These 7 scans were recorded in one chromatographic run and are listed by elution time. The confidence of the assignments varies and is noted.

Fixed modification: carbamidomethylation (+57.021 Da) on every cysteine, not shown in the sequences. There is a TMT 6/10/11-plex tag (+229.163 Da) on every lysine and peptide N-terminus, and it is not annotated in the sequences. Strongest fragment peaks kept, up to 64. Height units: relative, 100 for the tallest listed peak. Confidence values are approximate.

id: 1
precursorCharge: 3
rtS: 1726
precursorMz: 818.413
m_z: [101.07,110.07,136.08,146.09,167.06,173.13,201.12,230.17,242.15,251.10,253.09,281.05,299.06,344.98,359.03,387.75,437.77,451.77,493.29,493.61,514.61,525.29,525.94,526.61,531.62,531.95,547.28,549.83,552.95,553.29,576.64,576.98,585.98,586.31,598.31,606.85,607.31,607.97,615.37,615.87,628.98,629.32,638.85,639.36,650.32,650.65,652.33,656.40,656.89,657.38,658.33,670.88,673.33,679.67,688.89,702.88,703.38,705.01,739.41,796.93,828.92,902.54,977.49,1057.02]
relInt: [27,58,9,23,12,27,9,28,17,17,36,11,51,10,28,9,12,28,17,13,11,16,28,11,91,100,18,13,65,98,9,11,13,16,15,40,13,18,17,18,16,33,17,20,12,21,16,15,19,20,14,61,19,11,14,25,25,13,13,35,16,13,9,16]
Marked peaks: no ion series assigned
Candidate peptides: none found
Neutral mass: 2452.217 Da

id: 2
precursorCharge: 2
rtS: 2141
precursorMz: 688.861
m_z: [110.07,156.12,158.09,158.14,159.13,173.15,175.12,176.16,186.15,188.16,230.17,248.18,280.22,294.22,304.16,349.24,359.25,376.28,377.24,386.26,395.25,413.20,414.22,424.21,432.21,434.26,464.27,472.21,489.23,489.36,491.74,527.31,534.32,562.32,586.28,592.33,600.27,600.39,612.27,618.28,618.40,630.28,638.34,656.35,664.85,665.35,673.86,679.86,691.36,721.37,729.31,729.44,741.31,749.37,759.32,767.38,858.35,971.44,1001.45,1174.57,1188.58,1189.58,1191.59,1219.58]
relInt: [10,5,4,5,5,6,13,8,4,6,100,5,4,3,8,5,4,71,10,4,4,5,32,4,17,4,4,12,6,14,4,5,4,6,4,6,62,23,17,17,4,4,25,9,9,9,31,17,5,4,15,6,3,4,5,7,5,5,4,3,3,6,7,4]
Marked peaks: 376.28: y1, 489.36: y2, 656.35: y3, 377.24: b1, 464.27: b2, 592.33: b3, 721.37: b4, 1001.45: b6, 359.25: y1-NH3, 638.34: y3-H2O, 767.38: y4-H2O, 491.74: y6-H2O^2, 349.24: a1, 679.86: precursor-H2O^2, 230.17: intact tag
Candidate peptides:
1. FSQEEIK with a calcium ion in place of two protons (+37.947 Da); the site is not settled (prob. 90%)
Neutral mass: 1375.707 Da

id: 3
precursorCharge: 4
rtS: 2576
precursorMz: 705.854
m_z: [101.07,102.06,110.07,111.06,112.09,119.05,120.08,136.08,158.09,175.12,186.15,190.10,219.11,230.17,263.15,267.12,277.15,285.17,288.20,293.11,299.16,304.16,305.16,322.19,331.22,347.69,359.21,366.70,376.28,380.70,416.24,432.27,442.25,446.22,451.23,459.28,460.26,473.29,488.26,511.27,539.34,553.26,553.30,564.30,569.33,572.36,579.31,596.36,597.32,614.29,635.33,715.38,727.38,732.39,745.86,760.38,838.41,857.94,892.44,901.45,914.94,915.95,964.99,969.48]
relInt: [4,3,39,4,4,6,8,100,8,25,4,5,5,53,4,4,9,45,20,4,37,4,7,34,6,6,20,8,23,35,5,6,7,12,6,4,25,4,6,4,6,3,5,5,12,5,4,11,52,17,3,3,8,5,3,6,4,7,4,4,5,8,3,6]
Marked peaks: 175.12: y1, 322.19: y2, 451.23: y3, 614.29: y4, 727.38: y5, 969.48: y7, 857.94: y11^2, 964.99: y13^2, 359.21: b1, 460.26: b2, 597.32: b3, 299.16: b3^2, 760.38: b4, 380.70: b4^2, 446.22: b5^2, 553.26: b7^2, 488.26: b8^3, 158.09: y1-NH3, 305.16: y2-NH3, 838.41: y6-NH3, 442.25: b2-H2O, 579.31: b3-H2O, 331.22: a1, 432.27: a2, 569.33: a3, 732.39: a4, 293.11: internal YE, 473.29: internal DK, 572.36: internal VDK, 101.07: imm. Q, 102.06: imm. E, 110.07: imm. H, 112.09: imm. R-NH3, 120.08: imm. F, 136.08: imm. Y, 230.17: intact tag
Candidate peptides:
1. ETHYMVDKCVENQIYEFR at M+1 (prob. 99%)
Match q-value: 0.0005
Neutral mass: 2819.387 Da (M+1 peak)

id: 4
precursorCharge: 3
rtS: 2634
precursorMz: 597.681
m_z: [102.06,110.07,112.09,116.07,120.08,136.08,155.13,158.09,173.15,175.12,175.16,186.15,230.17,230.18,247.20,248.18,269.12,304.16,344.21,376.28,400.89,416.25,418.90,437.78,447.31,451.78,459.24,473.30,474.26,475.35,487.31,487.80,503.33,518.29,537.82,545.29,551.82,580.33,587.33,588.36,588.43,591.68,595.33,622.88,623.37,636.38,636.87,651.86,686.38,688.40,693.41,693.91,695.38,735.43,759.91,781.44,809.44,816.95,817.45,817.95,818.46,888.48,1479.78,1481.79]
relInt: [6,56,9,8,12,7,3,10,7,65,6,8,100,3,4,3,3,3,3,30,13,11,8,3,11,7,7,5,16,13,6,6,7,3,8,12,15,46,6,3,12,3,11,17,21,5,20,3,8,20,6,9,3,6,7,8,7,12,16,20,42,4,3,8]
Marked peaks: 175.12: y1, 304.16: y2, 518.29: y4, 688.40: y6, 888.48: y8, 623.37: y9^2, 416.25: b1, 545.29: b2, 451.78: b3^2, 551.82: b5^2, 580.33: b6^2, 636.87: b7^2, 693.41: b8^2, 158.09: y1-NH3, 735.43: b9-NH3^2, 591.68: precursor-NH3^3, 102.06: imm. E, 112.09: imm. R-NH3, 230.17: intact tag, 693.91: b8^2+i
Candidate peptides:
1. WEKAEGILTER at M+1 (prob. 99%)
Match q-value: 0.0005
Neutral mass: 1790.021 Da (M+1 peak)

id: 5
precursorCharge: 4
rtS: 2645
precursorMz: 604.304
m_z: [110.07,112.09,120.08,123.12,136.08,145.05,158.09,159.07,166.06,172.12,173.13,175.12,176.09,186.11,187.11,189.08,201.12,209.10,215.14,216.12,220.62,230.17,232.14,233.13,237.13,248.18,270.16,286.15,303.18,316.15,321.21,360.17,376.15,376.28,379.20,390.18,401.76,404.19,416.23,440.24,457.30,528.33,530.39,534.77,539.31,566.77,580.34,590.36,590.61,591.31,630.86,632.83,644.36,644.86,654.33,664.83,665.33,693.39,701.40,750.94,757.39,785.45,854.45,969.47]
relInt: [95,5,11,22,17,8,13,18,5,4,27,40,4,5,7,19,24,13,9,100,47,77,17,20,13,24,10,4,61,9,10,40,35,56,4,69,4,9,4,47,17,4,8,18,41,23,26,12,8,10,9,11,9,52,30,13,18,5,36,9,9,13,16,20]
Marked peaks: 175.12: y1, 232.14: y2, 303.18: y3, 440.24: y4, 220.62: y4^2, 539.31: y5, 270.16: y5^2, 654.33: y6, 969.47: y9, 534.77: y10^2, 457.30: b2, 757.39: b4, 379.20: b4^2, 566.77: b7^2, 158.09: y1-NH3, 286.15: y3-NH3, 632.83: y12-H2O^2, 664.83: b9-H2O^2, 173.13: internal TV-CO, 201.12: internal TV, 209.10: internal HA, 215.14: internal LT, 237.13: internal VH, 316.15: internal TVD, 376.15: internal PYD, 110.07: imm. H, 112.09: imm. R-NH3, 136.08: imm. Y, 230.17: intact tag, 665.33: b9-H2O^2+i
Candidate peptides:
1. LNM(+31.99)HPYDLTVDSLDVHAGR (prob. 90%)
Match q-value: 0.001
Neutral mass: 2413.187 Da

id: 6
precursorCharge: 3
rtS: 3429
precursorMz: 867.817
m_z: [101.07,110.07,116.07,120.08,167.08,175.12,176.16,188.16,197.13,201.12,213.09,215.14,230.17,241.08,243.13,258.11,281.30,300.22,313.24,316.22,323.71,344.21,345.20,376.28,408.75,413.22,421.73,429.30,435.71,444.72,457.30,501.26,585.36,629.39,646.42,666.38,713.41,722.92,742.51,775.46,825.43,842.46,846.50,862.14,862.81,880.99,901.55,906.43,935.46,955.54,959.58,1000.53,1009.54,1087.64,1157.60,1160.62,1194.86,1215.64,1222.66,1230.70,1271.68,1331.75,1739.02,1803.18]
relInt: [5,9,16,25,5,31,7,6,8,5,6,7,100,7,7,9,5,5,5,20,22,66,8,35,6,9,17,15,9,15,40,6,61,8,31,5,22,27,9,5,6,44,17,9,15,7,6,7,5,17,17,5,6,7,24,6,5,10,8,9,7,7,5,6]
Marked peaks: 175.12: y1, 646.42: y4, 323.71: y4^2, 775.46: y5, 846.50: y6, 959.58: y7, 1087.64: y8, 1230.70: y9, 1331.75: y10, 666.38: y10^2, 722.92: y11^2, 344.21: b1, 457.30: b2, 585.36: b3, 713.41: b4, 842.46: b5, 955.54: b6, 1157.60: b8, 629.39: y4-NH3, 1000.53: y16-NH3^2, 825.43: b5-NH3, 316.22: a1, 429.30: a2, 862.14: precursor-NH3^3, 197.13: internal LT-H2O, 201.12: internal IS, 215.14: internal LT, 243.13: internal EI, 258.11: internal QE, 101.07: imm. Q, 230.17: intact tag
Candidate peptides:
1. NLQQEISDLTE(+14.02)QIAEGGKR (prob. 90%)
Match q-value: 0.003
Neutral mass: 2600.429 Da

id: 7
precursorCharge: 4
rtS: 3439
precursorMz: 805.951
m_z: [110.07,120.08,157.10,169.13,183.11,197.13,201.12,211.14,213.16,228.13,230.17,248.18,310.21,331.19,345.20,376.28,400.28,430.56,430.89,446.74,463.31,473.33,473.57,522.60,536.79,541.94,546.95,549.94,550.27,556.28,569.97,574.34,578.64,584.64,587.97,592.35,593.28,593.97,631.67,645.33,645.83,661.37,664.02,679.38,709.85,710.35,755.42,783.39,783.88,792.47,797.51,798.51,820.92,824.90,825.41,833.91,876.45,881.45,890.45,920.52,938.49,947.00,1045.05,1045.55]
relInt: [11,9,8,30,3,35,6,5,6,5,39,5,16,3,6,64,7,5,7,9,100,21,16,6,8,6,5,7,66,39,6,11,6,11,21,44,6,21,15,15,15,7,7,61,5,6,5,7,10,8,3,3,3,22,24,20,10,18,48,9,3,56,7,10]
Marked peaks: 376.28: y1, 463.31: y2, 592.35: y3, 679.38: y4, 792.47: y5, 920.52: y7, 593.28: b3, 645.33: b7^2, 430.56: b7^3, 709.85: b8^2, 473.57: b8^3, 783.39: b9^2, 522.60: b9^3, 833.91: b10^2, 556.28: b10^3, 890.45: b11^2, 593.97: b11^3, 947.00: b12^2, 631.67: b12^3, 664.02: b13^3, 1045.05: b14^2, 574.34: y3-H2O, 661.37: y4-H2O, 331.19: y4-H2O^2, 824.90: b10-H2O^2, 881.45: b11-H2O^2, 157.10: internal VG, 169.13: internal PV-CO, 183.11: internal LS-H2O, 197.13: internal PV, 201.12: internal LS, 211.14: internal IP, 213.16: internal VL, 228.13: internal VGA, 310.21: internal IPV, 110.07: imm. H, 120.08: imm. F, 230.17: intact tag, 430.89: b7^3+i, 645.83: b7^2+i, 710.35: b8^2+i, 783.88: b9^2+i, 825.41: b10-H2O^2+i, 1045.55: b14^2+i
Candidate peptides:
1. AM(+31.99)ESHKDEFTIIPVLVGALSESK (prob. 90%)
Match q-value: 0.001
Neutral mass: 3219.775 Da

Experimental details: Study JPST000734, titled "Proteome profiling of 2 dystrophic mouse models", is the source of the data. The biological source of the sample is Mus musculus. Experimental condition: strain: C57BL/6 background; material: tibialis anterior muscle; health: mixed: healthy and Duchenne muscular dystrophy models; time: 16 weeks of age; multiplexed genotypes: wild type, mdx, mdx52 (3 mice each); fraction: IEF fraction 69. Enzyme: trypsin. Instrument = Q Exactive; fragmentation = HCD.